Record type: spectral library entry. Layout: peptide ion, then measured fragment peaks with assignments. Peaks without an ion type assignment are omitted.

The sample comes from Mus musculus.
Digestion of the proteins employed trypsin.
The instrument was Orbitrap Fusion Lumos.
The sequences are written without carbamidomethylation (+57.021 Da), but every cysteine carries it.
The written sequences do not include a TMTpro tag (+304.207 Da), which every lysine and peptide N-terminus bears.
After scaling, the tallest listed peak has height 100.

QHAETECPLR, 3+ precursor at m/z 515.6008
110.0717 100 imm H
175.1199 22 y1
209.1038 4 internal-HA
277.1575 5 b2-NH3^2
285.6719 25 b2^2
305.2167 6 tag ion
321.1912 4 b3^2
368.2310 9 y3-NH3
385.2578 9 y3
405.2826 9 a1
433.2761 64 b1
545.2908 12 y4
570.3359 5 b2
674.3392 6 y5
886.4140 7 y7-H2O
904.4233 21 y7
1112.5222 10 y9
Assignment confidence: 99%

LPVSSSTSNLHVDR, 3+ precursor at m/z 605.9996
110.0717 33 imm H
112.0875 5 imm R-NH3
158.0935 5 y1-NH3
169.1346 7 internal-PV-CO
175.1195 28 y1
197.1298 5 internal-PV
209.1404 4 internal-HV-CO
237.1355 4 internal-HV
251.1522 3 internal-LH
263.6423 6 y4^2
266.1526 4 internal-PVS-H2O
284.1628 3 internal-PVS
290.1465 4 y2
305.2158 17 tag ion
389.2172 9 y3
390.3051 13 a1
418.3003 100 b1
509.2499 4 y4-NH3
515.3550 3 b2
526.2727 13 y4
586.4307 4 a3
614.4213 20 b3
639.3627 7 y5
683.4458 6 b4-H2O
701.4595 7 b4
736.3841 3 y6-NH3
753.4050 7 y6
840.4410 13 y7
857.5067 3 b6-H2O
858.5102 3 b6-H2O+i
941.4864 7 y8
1028.5116 7 y9
1115.5508 5 y10
1202.5841 7 y11
Assignment confidence: 90%